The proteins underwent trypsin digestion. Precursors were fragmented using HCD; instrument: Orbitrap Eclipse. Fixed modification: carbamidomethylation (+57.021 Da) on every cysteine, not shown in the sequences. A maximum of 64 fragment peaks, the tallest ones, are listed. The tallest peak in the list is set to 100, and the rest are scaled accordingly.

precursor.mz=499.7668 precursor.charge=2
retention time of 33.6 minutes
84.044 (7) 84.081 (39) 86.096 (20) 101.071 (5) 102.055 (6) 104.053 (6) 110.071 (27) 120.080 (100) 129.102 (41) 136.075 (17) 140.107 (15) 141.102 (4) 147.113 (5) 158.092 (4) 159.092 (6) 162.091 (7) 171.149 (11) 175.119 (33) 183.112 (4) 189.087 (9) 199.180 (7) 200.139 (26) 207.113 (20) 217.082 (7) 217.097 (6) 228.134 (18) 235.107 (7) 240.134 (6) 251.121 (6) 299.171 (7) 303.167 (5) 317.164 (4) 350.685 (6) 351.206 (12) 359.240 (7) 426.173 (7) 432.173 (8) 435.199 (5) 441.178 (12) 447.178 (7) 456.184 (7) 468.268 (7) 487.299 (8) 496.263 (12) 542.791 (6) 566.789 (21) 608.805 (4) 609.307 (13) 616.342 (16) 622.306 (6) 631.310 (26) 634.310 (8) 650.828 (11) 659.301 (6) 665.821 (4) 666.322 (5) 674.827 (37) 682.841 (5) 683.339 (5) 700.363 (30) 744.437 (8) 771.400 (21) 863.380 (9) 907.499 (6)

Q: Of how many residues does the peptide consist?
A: Length: 8 residues.

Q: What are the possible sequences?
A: NLAPDEK[+56.0262]R
P(correct): 90%
Other contenders: none in contention

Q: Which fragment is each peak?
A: 175.119 = y1, 359.240 = y2, 700.363 = y5, 350.685 = y5^2, 771.400 = y6, 228.134 = b2, 299.171 = b3, 158.092 = y1-NH3, 683.339 = y5-NH3, 200.139 = a2, 84.044 = imm. E-H2O, 86.096 = imm. L/I, 102.055 = imm. E